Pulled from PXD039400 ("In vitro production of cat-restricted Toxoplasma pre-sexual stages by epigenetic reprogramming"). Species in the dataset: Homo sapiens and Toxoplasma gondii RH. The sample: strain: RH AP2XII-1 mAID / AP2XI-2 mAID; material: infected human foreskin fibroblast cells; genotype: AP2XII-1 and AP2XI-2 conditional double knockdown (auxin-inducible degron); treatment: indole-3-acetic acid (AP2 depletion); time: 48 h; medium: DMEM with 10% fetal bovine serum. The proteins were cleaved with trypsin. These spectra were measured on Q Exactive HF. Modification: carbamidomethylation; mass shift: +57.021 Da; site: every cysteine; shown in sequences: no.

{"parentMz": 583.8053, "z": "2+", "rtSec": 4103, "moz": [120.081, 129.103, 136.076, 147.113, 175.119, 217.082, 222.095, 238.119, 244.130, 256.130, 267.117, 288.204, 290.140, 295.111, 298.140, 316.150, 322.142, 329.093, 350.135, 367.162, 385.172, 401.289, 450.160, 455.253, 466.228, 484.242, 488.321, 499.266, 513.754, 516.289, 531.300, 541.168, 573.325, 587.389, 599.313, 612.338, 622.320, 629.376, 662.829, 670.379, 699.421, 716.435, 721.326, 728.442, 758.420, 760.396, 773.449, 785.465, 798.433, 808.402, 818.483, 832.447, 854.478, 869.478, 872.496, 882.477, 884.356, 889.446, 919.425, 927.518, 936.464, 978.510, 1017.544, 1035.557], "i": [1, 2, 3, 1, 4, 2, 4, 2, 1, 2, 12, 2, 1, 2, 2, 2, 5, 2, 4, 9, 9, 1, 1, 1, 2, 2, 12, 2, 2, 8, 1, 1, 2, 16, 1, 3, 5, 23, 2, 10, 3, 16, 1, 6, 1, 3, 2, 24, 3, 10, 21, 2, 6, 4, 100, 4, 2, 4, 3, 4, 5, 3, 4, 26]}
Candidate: MYSGVLNQVR [99%]
Modified residues: none | Precursor mass error: +4.0 ppm | Explained intensity: 52% | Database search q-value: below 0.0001 | Stretches of unproven order: N7-V9
Annotated peaks:
y1+ 175.119
y4+ 516.289
y5+ 629.376
y6+ 728.442
y7+ 785.465
y8+ 872.496
y9+ 1035.557
b2+ 295.111
y4-NH3+ 499.266
y8-H2O+ 854.478
y9-H2O+ 1017.544
a2+ 267.117
int(SGV) 244.130
immonium Y 136.076